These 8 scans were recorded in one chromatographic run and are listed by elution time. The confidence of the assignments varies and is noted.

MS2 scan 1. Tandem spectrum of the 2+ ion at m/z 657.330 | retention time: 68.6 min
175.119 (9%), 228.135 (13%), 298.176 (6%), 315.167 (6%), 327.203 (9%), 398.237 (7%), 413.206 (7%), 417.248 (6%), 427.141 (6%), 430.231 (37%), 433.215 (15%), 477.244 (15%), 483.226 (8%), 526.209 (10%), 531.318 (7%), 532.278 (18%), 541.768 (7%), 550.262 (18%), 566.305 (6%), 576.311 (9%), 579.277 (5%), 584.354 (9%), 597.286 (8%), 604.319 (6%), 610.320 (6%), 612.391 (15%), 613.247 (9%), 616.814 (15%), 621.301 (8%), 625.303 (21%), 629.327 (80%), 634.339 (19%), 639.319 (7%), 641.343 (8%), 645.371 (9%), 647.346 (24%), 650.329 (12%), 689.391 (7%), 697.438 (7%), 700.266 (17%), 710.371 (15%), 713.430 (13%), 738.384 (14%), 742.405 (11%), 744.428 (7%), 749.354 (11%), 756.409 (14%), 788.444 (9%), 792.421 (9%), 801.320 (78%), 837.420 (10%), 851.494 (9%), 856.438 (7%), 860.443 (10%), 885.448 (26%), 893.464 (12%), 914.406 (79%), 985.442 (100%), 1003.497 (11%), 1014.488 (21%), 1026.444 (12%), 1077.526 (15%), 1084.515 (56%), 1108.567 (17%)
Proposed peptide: INVAITSYC(cam)DR at M+2, confident, 99%
Stretches of unproven order: I1-N2, T6-D10
Peaks accounted for: 175.119 (y(1) +R), 801.320 (y(6)), 914.406 (y(7) +I), 985.442 (y(8) +A), 1084.515 (y(9) +V), 228.135 (b(2) +IN), 327.203 (b(3) +V), 398.237 (b(4) +A)

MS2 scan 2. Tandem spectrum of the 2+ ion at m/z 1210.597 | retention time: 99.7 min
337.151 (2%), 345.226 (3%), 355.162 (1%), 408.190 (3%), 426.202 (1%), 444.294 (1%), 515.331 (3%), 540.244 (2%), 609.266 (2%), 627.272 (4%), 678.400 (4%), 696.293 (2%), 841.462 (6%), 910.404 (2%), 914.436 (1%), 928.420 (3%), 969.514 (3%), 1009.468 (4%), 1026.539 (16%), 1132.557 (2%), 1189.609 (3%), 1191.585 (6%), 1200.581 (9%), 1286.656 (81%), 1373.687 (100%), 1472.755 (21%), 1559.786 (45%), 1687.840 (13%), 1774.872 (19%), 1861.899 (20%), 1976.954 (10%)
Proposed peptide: QAATANSSQSVSPYGQYYAVAVR at M+2, confident, 98%
Source protein: Zinc finger (CCCH type) motif-containing protein (BN1205_015560, A0A0F7V437)
Protein positions: 176-198
Stretches of unproven order: Q1-N6, A21-R23
Peaks accounted for: 345.226 (y(3) +AVR), 444.294 (y(4) +V), 515.331 (y(5) +A), 678.400 (y(6) +Y), 841.462 (y(7) +Y), 969.514 (y(8) +Q), 1026.539 (y(9) +G), 1189.609 (y(10) +Y), 1286.656 (y(11) +P), 1373.687 (y(12) +S), 1472.755 (y(13) +V), 1559.786 (y(14) +S), 1687.840 (y(15) +Q), 1774.872 (y(16) +S), 1861.899 (y(17) +S), 355.162 (b(4)-17), 426.202 (b(5)-17), 540.244 (b(6)-17), 627.272 (b(7)-17), 928.420 (b(10)-18), 1200.581 (precursor-18(2+)), 609.266 (int(PYGQY))

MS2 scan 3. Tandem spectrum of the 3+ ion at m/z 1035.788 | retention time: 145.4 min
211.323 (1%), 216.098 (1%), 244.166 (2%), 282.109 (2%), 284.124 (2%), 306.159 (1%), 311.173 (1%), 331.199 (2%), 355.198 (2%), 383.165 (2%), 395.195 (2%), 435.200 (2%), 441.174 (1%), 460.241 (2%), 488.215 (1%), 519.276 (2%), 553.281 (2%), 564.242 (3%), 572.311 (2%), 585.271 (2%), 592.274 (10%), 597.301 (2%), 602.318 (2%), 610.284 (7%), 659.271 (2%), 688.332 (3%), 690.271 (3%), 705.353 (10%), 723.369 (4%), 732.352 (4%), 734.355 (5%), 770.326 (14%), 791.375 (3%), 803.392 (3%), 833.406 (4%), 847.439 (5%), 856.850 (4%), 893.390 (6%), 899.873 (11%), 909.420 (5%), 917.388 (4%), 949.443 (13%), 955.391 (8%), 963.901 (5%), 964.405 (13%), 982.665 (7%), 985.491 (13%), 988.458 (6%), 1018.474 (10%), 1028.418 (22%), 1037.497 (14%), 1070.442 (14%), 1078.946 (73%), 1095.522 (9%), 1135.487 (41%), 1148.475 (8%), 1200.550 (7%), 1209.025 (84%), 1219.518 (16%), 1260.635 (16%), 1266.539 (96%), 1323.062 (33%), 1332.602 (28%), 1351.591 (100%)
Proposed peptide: SGAGQGLDFLTEQSGDRDGTASGAMEEEMR at M+3, probable, 90%
Source protein: Uncharacterized protein (BN1205_103330, B9QJI2)
Protein positions: 1311-1340
Stretches of unproven order: S1-A3, G4-Q5, S14-D16, R17-E26, M29-R30
Peaks accounted for: 306.159 (y(2) +MR), 435.200 (y(3) +E), 564.242 (y(4) +E), 770.326 (y(14)(2+)), 899.873 (y(17)(2+) +SGD), 963.901 (y(18)(2+) +Q), 1028.418 (y(19)(2+) +E), 1078.946 (y(20)(2+) +T), 1135.487 (y(21)(2+) +L), 1209.025 (y(22)(2+) +F), 1266.539 (y(23)(2+) +D), 1323.062 (y(24)(2+) +L), 1351.591 (y(25)(2+) +G), 216.098 (b(3) +SGA), 955.391 (y(18)-17(2+)), 1070.442 (y(20)-17(2+)), 383.165 (b(5)-18), 441.174 (b(6)-17), 553.281 (b(7)-18), 964.405 (y(18)(2+) 13C)

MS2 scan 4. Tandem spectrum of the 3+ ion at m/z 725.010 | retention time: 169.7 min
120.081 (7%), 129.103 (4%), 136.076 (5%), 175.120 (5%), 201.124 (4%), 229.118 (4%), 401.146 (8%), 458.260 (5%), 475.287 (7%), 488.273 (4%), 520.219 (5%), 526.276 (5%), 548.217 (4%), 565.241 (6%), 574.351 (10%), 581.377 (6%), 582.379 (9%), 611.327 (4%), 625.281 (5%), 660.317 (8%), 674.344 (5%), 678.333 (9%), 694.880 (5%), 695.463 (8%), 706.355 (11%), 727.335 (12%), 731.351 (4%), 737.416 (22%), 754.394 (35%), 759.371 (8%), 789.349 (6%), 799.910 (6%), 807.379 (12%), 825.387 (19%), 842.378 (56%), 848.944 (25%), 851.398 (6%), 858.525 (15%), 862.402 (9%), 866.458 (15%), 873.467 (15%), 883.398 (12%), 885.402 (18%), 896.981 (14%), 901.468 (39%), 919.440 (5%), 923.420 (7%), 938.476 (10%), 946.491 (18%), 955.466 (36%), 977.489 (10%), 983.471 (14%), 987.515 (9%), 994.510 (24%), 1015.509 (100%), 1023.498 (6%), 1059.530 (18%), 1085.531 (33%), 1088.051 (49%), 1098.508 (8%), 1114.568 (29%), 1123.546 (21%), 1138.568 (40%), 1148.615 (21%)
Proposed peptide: QAW(diox)FIENEEQEYVQTVK, probable, 85%
Source protein: Annexin A1 (ANXA1, P04083)
Protein positions: 10-26
Stretches of unproven order: Q1-F4, N7-E8, Q14-K17
Peaks accounted for: 475.287 (y(4)), 574.351 (y(5) +V), 737.416 (y(6) +Y), 866.458 (y(7) +E), 994.510 (y(8) +Q), 1123.546 (y(9) +E), 565.241 (b(4)), 678.333 (b(5) +I), 807.379 (b(6) +E), 129.103 (y(1)-18), 458.260 (y(4)-17), 977.489 (y(8)-17), 401.146 (b(3)-17), 548.217 (b(4)-17), 660.317 (b(5)-18), 789.349 (b(6)-18), 120.081 (imm(F)), 136.076 (imm(Y))

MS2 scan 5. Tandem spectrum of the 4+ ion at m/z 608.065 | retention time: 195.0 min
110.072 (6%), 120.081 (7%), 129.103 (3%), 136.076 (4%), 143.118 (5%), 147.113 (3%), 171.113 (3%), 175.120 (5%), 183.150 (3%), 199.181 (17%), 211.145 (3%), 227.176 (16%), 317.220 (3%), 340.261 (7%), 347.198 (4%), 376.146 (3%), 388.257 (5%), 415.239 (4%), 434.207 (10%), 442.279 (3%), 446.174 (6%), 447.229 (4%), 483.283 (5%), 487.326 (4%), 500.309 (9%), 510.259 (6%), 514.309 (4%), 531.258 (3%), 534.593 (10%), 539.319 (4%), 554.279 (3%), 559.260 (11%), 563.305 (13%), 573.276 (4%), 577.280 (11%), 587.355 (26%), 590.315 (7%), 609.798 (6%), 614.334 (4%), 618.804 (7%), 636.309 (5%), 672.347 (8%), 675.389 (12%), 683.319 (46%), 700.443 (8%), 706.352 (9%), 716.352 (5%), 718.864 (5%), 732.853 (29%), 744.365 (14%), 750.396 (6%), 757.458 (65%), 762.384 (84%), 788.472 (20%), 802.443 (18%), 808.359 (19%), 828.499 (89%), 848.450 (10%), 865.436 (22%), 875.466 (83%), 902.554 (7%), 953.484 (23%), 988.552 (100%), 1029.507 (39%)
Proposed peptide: AVLSAEQLRDEEVHAGLGELLR plus an aluminium ion in place of three protons (+23.958 Da), site not determined, possible, 40%
Peaks accounted for: 175.120 (y(1) +R), 587.355 (y(5)), 700.443 (y(6) +L), 757.458 (y(7) +G), 828.499 (y(8) +A), 483.283 (y(9)(2+) +H), 171.113 (b(2) +AV), 554.279 (b(10)(2+)), 618.804 (b(11)(2+) +E), 683.319 (b(12)(2+) +E), 732.853 (b(13)(2+) +V), 534.593 (b(14)(3+) +H), 577.280 (b(16)(3+) +AG), 609.798 (b(11)-18(2+)), 143.118 (a(2)), 110.072 (imm(H))

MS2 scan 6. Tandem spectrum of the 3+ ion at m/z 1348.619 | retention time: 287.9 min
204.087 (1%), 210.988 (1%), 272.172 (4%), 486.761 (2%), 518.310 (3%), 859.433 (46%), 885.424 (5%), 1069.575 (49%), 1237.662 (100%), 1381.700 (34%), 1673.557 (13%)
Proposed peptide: SATSPEEDAHSEELELFEC(cam)AVAEEGSPAPLPEDFVPR at M+2, possible, 60%
Peaks accounted for: 272.172 (y(2) +PR), 518.310 (y(4) +FV), 859.433 (y(7) +PED), 486.761 (y(8)(2+) +L), 1069.575 (y(9) +P), 1237.662 (y(11) +PA), 1381.700 (y(13) +GS)

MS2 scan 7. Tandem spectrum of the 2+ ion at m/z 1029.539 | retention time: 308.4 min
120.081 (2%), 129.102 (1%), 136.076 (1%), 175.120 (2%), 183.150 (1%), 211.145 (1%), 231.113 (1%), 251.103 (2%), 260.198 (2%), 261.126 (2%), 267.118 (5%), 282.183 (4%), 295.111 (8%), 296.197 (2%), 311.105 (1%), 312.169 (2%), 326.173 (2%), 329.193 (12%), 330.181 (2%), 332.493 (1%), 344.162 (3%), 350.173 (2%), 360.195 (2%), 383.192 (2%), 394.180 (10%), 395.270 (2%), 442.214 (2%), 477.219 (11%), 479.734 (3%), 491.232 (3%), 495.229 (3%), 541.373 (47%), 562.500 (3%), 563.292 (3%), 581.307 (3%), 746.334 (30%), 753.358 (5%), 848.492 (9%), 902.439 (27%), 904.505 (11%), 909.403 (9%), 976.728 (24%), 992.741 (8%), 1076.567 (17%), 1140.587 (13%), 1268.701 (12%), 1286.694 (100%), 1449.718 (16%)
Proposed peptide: M(ox)FVTLYPLGDFTDPALLK at M+1, probable, 90%
Source protein: 26S proteasome regulatory particle non-ATPase subunit, putative (BN1205_001250, A0A125YZ90)
Protein positions: 46-63
Stretches of unproven order: M1-F2, L5-Y6, P7-L8, G9-D10, F11-D13, P14-L16, L17-K18
Peaks accounted for: 260.198 (y(2) +LK), 541.373 (y(5) +PAL), 904.505 (y(8) +FTD), 1076.567 (y(10) +GD), 1286.694 (y(12) +PL), 295.111 (b(2) +M(ox)F), 394.180 (b(3) +V), 495.229 (b(4) +T), 129.102 (y(1)-18), 1268.701 (y(12)-18), 231.113 (b(2)-64), 330.181 (b(3)-64), 477.219 (b(4)-18), 753.358 (b(6)-18), 267.118 (a(2)), 183.150 (int(PL-28)), 211.145 (int(PL)), 261.126 (int(YP)), 282.183 (int(PAL)), 383.192 (int(PLGD)), 120.081 (imm(F)), 136.076 (imm(Y))

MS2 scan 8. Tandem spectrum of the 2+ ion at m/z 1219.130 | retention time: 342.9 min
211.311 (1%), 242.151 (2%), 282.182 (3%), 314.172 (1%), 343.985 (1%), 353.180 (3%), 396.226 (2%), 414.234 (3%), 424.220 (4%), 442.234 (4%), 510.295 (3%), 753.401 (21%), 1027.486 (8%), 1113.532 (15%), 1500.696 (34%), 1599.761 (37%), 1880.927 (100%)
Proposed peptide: EALGALPAIVNC(cam)LSASDFGQFVR at M+2, probable, 90%
Source protein: HEAT repeat-containing protein (BN1205_106360, B6KR25)
Protein positions: 770-792
Stretches of unproven order: E1-L3, G4-A5, P7-I9, N11-L13, S14-D17, F18-R23
Peaks accounted for: 753.401 (y(6)), 1113.532 (y(10)), 1500.696 (y(13) +NC(cam)L), 1599.761 (y(14) +V), 1880.927 (y(17) +PAI), 314.172 (b(3) +EAL), 442.234 (b(5) +GA), 353.180 (b(4)-18), 424.220 (b(5)-18), 414.234 (a(5)), 242.151 (int(ALG)), 282.182 (int(ALP))

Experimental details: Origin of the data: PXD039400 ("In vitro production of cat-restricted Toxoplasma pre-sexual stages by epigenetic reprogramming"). The study covers Homo sapiens and Toxoplasma gondii RH. Sample conditions: strain: RH AP2XII-1 mAID / AP2XI-2 mAID; material: infected human foreskin fibroblast cells; genotype: AP2XII-1 and AP2XI-2 conditional double knockdown (auxin-inducible degron); treatment: indole-3-acetic acid (AP2 depletion); time: 48 h; medium: DMEM with 10% fetal bovine serum. Digested with trypsin. Data were collected on Q Exactive HF.